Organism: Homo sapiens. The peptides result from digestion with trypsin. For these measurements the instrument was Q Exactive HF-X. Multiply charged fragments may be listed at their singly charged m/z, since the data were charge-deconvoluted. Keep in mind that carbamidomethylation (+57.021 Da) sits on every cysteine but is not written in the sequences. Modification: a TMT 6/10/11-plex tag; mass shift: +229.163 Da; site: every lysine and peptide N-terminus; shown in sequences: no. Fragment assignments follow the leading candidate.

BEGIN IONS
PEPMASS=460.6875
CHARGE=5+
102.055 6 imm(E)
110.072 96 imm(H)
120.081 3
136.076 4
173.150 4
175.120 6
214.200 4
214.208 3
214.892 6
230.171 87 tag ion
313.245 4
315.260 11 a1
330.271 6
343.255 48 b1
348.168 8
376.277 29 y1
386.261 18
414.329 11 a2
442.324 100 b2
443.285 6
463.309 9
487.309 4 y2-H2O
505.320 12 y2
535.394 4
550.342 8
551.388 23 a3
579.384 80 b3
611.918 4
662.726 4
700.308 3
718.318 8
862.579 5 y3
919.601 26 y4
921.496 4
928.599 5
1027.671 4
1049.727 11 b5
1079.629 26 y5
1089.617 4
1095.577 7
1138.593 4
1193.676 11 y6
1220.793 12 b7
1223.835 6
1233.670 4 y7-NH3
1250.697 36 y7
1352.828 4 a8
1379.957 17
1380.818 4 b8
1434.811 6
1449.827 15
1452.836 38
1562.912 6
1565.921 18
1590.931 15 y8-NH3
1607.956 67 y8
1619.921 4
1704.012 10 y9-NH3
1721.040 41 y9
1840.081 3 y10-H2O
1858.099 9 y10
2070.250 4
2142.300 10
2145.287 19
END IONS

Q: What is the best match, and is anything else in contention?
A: LVHIKGNCGKEK
Confidence in the match: 99%

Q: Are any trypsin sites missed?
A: 2 skipped, after K5 and K10.

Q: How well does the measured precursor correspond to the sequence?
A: Calculated m/z: 460.6876; error: -0.3 ppm.

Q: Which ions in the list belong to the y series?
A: y1, y2, y3, y4, y5, y6, y7, y8, y9 and y10.